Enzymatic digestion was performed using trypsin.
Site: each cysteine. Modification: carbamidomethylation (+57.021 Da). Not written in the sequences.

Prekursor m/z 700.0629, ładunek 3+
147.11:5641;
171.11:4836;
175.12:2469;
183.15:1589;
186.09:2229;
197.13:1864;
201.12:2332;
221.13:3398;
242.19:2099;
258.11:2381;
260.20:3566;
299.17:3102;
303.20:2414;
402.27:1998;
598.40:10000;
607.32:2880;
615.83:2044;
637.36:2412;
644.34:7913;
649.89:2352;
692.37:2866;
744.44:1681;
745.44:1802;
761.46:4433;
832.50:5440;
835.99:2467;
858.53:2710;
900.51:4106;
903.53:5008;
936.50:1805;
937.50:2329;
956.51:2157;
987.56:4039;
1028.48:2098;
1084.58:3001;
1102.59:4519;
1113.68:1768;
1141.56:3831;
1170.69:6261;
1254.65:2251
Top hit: GLQECVLKGPLAAYPVVGVK, probability 99%
Modifications: only the fixed ones | Calculated monoisotopic mass: 2097.1656 Da | Error: +0.6 ppm | Explained intensity: 50% | Bond coverage: 13 of 19 | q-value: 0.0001 | Neutral mass: 2097.167 Da | Stretches of unproven order: G1-L2, C5-L7, P10-L11, P15-V16, G18-V19
Ion assignments: {"y1": 147.11, "y3": 303.20, "y4": 402.27, "y6": 598.40, "y7": 761.46, "y8": 832.50, "y9": 903.53, "y11": 1113.68, "y12": 1170.69, "y13^2": 649.89, "y16^2": 835.99, "y17^2": 900.51, "b2": 171.11, "b3": 299.17, "int. PV": 197.13, "int. LK": 242.19, "int. QE": 258.11}